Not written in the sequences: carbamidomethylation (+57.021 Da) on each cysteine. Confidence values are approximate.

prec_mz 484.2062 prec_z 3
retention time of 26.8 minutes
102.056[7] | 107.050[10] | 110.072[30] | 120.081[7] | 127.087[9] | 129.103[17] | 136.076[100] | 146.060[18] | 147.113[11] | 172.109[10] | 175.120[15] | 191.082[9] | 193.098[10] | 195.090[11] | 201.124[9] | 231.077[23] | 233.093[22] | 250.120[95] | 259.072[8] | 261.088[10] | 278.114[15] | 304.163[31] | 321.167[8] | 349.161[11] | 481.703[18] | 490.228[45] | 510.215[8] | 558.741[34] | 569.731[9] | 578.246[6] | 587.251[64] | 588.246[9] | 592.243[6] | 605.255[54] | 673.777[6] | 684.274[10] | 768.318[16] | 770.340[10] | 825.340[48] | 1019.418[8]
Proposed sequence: NYGPGHGYDGEER (secure)
Calculated monoisotopic mass: 1449.5909 Da | Precursor error: +4.0 ppm | Explained intensity: 74% | Backbone bonds with an ion: 10 of 12 | Protein match: Protein lifeguard 3 (TMBIM1, Q969X1) | Species: Homo sapiens | Measured neutral mass: 1449.597 Da | Order not shown by the fragments: N1-Y2, G10-E11
Fragment matches: imm. Y at 136.076, a2 at 250.120, y11^2+ at 587.251, y5 at 605.255, y7 at 825.340, y4 at 490.228, y10^2+ at 558.741, y2 at 304.163, imm. H at 110.072, y8^2+ at 481.703, y6 at 768.318, b2 at 278.114, y1 at 175.120, int GH at 195.090, int GPGH at 349.161, b2-17 at 261.088, y9 at 1019.418, y9^2+ at 510.215, imm. E at 102.056, y11-18^2+ at 578.246

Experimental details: organism=Homo sapiens. The sample: strain: HMEC; material: cell line. The method of fragmentation was HCD.